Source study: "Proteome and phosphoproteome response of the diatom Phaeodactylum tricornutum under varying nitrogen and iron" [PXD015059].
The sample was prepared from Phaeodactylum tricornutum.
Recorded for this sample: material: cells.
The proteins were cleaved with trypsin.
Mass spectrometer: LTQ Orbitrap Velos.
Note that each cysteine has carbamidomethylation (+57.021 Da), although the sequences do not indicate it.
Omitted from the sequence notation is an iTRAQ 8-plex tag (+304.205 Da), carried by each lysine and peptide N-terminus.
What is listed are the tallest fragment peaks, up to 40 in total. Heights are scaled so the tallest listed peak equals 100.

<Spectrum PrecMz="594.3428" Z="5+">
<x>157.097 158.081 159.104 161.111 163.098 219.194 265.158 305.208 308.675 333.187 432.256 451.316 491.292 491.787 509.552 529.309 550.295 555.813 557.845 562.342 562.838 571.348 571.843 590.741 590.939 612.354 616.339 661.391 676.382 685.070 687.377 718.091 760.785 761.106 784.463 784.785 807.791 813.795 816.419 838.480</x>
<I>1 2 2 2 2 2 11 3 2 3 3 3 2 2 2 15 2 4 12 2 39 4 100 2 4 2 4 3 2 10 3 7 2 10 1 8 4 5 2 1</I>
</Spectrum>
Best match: EKEDLQKPTAVEASPVASR 99%
Formula: C108[13C]21H219N34[15N]3O41; Calculated mass: 2966.6805 Da; Backbone bonds with an ion: 11 of 18; Source protein: Uncharacterized protein (PTTT1_LOCUS4008, A0A8J9RZM0); Residues: 17-35; Taxon: Phaeodactylum tricornutum; Observed mass: 2966.678 Da; Order not fixed by the main ion series: E1-D4, K7-T9, A17-R19
Peak identities: y5 (529.31) | y5^2 (265.16) | b12^3 (761.11) | b10^3 (685.07) | b13^3 (784.79) | b11^3 (718.09) | b14^3 (813.80) | b4^2 (555.81) | precursor-NH3^5 (590.94) | y6 (616.34) | y7 (687.38) | y3 (333.19) | b9^3 (661.39) | y4 (432.26) | b5^2 (612.35) | y8 (816.42) | precursor-H2O^5 (590.74) | b6^2 (676.38) | y6^2 (308.68)